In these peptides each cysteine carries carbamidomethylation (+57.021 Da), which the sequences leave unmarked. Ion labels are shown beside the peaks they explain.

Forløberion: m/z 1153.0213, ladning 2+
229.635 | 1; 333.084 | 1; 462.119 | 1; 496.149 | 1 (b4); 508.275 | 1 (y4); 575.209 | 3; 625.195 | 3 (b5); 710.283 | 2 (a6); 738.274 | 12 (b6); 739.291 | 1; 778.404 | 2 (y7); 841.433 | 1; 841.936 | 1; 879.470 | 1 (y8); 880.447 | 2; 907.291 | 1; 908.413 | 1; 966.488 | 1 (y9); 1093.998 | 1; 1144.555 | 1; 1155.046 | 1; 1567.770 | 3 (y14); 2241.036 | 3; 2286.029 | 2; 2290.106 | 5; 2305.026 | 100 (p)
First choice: YCGDELPEDFISTGNVM[+15.9949]TLK
Confidence: 0.90
Elemental formula: C99H153N23O36S2; Matched intensity: 82%; Backbone bonds with an ion: 7 of 19; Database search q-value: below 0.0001; Residues the ladder does not order: Y1-D4, P7-I11, G14-V16, M17-K20

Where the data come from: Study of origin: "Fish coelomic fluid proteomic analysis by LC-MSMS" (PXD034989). Protein cleavage by trypsin. The mass spectrometer was timsTOF Pro.